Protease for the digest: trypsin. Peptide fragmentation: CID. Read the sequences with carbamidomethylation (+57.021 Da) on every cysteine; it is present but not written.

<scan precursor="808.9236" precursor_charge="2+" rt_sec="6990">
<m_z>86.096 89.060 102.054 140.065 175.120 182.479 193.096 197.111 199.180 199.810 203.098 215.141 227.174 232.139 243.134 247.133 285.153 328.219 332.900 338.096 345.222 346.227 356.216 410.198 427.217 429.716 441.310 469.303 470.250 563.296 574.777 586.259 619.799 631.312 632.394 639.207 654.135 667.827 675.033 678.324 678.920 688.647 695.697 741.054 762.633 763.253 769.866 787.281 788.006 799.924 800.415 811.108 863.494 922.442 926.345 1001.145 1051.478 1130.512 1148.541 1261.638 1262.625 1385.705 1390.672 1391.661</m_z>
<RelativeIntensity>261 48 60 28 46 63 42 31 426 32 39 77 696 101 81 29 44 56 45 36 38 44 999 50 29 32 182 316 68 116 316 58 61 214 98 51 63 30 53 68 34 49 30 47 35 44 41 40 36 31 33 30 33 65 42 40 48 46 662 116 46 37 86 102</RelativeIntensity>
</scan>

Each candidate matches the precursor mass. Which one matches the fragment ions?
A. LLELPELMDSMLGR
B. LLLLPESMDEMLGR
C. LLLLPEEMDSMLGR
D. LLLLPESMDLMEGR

Chosen: A (LLELPELMDSMLGR).

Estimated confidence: 99%
Annotated peaks: 175.120 is y1 +R, 232.139 is y2 +G, 345.222 is y3 +L, 563.296 is y5 +SM, 678.324 is y6 +D, 922.442 is y8 +LM, 1051.478 is y9 +E, 1148.541 is y10 +P, 574.777 is y10^2, 1261.638 is y11 +L, 631.312 is y11^2, 1390.672 is y12 +E, 227.174 is b2 +LL, 356.216 is b3 +E, 469.303 is b4 +L, 1385.705 is b12, 1130.512 is y10-H2O, 199.180 is a2, 328.219 is a3, 799.924 is prec-H2O^2, 800.415 is prec-NH3^2, 243.134 is int. LE, 86.096 is imm L/I, 102.054 is imm E